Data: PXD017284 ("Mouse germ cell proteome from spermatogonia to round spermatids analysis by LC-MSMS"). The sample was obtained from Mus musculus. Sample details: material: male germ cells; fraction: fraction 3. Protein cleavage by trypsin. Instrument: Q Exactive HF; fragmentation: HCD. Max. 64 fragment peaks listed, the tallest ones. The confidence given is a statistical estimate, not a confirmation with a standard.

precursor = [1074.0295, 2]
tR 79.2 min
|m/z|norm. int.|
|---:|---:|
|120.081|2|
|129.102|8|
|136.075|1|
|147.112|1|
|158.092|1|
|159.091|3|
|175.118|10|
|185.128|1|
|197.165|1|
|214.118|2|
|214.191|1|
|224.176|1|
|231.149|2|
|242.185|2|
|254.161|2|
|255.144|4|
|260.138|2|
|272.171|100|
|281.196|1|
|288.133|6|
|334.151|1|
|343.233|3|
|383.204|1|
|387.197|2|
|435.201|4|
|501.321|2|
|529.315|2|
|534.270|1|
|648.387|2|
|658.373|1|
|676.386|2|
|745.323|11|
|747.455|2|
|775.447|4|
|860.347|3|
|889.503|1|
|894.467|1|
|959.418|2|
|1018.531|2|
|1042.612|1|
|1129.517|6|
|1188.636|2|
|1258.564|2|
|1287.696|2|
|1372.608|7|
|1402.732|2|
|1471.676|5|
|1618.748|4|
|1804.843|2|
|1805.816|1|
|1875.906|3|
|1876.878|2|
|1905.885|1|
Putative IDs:
- KLTWFVNEGLVDGWDDPR (prob. 99%)
Modifications: none
Formula: C99H143N25O29
Calculated mass: 2146.0484 Da
Precursor mass error: -1.8 ppm
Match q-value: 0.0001
Protein: Bifunctional glutamate/proline--tRNA ligase (Eprs1, Q8CGC7)
Location: 437-454
Precursor neutral mass: 2146.044 Da
Order taken from the database: K1-L2, G9-L10, G13-D15
Fragment assignments: 272.171 = y2; 745.323 = y6; 175.118 = y1; 1372.608 = y12; 1129.517 = y10; 288.133 = internal TW; 1471.676 = y13; 1618.748 = y14; 435.201 = internal TWF; 775.447 = b6; 255.144 = y2-NH3; 159.091 = immonium W; 860.347 = y7; 343.233 = b3; 1258.564 = y11; 959.418 = y8; 676.386 = b5; 648.387 = a5; 260.138 = internal TW-CO; 120.081 = immonium F; 214.118 = internal VN; 242.185 = b2; 1188.636 = b10; 1018.531 = b8; 387.197 = y3; 1402.732 = b12; 254.161 = y2-H2O; 747.455 = a6; 529.315 = b4; 1287.696 = b11; 224.176 = b2-H2O; 1905.885 = y16; 334.151 = internal WF; 214.191 = a2; 658.373 = b5-H2O; 158.092 = y1-NH3; 534.270 = internal TWFV